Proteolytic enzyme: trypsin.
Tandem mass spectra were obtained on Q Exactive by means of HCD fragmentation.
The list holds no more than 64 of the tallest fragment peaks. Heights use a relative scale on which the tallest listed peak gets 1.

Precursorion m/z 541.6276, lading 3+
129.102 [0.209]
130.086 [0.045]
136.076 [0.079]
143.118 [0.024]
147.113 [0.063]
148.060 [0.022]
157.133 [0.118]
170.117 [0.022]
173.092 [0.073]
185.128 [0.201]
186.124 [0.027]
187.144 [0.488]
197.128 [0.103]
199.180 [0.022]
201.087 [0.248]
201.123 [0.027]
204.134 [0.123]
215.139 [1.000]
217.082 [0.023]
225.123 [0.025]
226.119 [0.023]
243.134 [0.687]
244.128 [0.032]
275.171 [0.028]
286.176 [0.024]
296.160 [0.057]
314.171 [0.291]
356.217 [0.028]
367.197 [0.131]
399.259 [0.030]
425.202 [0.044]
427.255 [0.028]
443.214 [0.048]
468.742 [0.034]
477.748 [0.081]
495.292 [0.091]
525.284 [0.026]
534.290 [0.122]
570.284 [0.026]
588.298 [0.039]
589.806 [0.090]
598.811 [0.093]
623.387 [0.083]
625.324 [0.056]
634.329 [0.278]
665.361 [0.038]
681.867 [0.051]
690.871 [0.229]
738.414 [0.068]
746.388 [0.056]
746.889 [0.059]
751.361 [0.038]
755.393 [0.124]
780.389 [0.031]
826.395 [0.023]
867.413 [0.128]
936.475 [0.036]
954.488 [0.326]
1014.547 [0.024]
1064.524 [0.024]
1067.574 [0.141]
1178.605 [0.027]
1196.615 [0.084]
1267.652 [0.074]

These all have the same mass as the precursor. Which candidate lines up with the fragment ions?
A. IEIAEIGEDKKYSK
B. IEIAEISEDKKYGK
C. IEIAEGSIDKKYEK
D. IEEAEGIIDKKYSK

Answer: B

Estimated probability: 99%
Fragment assignments:
147.113: y1
204.134: y2
367.197: y3
495.292: y4
623.387: y5
738.414: y6
954.488: y8
477.748: y8²⁺
1067.574: y9
534.290: y9²⁺
1196.615: y10
598.811: y10²⁺
1267.652: y11
634.329: y11²⁺
690.871: y12²⁺
755.393: y13²⁺
243.134: b2
356.217: b3
427.255: b4
129.102: y1-H2O
130.086: y1-NH3
186.124: y2-H2O
936.475: y8-H2O
468.742: y8-H2O²⁺
525.284: y9-H2O²⁺
1178.605: y10-H2O
589.806: y10-H2O²⁺
625.324: y11-H2O²⁺
681.867: y12-H2O²⁺
746.388: y13-H2O²⁺
225.123: b2-H2O
215.139: a2
399.259: a4
157.133: internal IA-CO
173.092: internal AE-CO
185.128: internal IA
201.087: internal AE
201.123: internal IS
217.082: internal SE
244.128: internal DK
296.160: internal EIA-H2O
314.171: internal EIA
443.214: internal EIAE
136.076: imm Y
746.889: y13-H2O²⁺ iso1